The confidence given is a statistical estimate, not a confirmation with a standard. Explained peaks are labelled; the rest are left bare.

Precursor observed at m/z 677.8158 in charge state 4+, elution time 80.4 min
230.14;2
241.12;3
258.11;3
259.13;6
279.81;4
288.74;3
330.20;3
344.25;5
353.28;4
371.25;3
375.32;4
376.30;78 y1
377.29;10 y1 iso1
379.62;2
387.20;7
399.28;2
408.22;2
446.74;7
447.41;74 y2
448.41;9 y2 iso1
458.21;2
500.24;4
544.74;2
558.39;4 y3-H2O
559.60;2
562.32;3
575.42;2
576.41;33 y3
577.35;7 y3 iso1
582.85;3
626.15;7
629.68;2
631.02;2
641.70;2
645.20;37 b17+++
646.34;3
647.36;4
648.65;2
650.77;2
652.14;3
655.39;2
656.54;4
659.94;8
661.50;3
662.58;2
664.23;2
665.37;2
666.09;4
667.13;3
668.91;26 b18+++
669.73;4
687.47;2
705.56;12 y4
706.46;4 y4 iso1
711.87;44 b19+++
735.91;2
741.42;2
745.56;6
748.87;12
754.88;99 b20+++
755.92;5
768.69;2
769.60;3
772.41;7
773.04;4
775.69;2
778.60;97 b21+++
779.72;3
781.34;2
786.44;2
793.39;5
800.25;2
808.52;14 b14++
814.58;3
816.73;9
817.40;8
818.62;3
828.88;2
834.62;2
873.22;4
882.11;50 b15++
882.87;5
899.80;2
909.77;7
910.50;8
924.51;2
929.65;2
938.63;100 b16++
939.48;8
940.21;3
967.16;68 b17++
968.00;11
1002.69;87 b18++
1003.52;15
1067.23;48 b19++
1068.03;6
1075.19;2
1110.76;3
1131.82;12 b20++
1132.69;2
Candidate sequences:
1) VHNDAQSFDYDHDAFLGAEEAK[+229.1629] (0.99)
Chemical formula: C116[13C]4H171N30[15N]O41 | Theoretical neutral mass: 2707.2353 Da | Bond coverage: 8 of 21 | Precursor neutral mass: 2707.234 Da

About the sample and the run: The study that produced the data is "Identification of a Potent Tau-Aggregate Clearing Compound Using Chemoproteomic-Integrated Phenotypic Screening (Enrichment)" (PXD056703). The sample was taken from Homo sapiens. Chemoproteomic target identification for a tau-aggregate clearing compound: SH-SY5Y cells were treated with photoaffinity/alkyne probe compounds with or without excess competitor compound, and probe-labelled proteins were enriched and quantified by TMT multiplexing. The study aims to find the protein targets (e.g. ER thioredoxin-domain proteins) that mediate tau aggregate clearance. Sample details: strain: SH-SY5Y; material: cell lysate; extract: streptavidin enrichment of probe-labelled proteins. The enzyme used for digestion was trypsin. Which instrument and fragmentation? Orbitrap Fusion Lumos and CID. Fragments were measured at unit resolution, so match them within 0.5 m/z.